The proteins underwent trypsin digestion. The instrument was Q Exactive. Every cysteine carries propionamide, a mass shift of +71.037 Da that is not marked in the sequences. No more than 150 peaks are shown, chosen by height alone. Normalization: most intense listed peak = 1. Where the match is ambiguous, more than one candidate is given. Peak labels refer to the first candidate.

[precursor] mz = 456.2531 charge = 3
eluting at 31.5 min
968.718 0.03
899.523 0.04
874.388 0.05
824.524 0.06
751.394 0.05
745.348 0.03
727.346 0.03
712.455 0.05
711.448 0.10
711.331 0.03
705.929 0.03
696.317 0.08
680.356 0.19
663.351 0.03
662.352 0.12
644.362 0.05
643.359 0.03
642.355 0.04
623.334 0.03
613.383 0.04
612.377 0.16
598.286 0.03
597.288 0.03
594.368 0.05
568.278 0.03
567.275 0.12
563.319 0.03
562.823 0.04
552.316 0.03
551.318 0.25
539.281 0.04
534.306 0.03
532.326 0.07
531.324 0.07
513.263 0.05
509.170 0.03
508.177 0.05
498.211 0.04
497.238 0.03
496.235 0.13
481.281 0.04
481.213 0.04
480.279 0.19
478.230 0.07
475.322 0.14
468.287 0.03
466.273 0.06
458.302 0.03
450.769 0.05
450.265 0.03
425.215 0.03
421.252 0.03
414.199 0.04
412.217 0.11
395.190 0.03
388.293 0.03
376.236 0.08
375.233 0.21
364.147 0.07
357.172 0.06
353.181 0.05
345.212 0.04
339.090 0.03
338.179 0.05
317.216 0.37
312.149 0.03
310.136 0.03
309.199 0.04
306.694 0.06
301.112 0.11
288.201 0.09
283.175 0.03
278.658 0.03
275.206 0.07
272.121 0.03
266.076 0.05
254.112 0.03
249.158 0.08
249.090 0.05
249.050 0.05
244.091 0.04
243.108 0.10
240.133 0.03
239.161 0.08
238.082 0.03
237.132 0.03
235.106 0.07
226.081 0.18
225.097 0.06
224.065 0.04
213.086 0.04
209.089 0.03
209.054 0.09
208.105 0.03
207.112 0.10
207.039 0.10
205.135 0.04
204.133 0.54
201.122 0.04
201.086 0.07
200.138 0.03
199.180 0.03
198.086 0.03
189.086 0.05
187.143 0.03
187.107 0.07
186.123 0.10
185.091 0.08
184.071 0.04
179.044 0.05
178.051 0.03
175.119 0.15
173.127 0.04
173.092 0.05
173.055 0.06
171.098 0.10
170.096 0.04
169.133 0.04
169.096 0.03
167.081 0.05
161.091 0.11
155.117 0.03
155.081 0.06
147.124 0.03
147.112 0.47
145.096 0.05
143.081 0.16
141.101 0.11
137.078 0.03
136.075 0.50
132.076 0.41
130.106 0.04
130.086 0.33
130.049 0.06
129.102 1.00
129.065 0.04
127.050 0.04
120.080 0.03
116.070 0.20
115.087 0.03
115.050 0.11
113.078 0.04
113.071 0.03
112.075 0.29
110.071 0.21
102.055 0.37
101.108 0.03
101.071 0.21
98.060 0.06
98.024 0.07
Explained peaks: 147.112 is y1 +K, 275.206 is y2 +K, 388.293 is y3 +I, 475.322 is y4 +S, 612.377 is y5 +H, 306.694 is y5++, 711.448 is y6 +V, 824.524 is y7 +L, 534.306 is y9++ +DQ, 562.823 is y10++ +G, 243.108 is b2 +NQ, 129.102 is y1-H2O, 130.086 is y1-NH3, 594.368 is y5-H2O, 468.287 is y8-NH3++, 225.097 is b2-H2O, 226.081 is b2-NH3, 101.071 is Q immonium, 101.108 is K immonium, 110.071 is H immonium, 130.106 is y1-H2O isotope, 613.383 is y5 isotope, 712.455 is y6 isotope
Proposed peptides:
1) NQGDQLVHSIKK 0.99
PTMs: none; Calculated mass: 1365.7365 Da; Error: +0.7 ppm; Share of listed intensity explained: 27%; Backbone bonds with an ion: 9 of 11; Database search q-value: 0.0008; Measured neutral mass: 1365.737 Da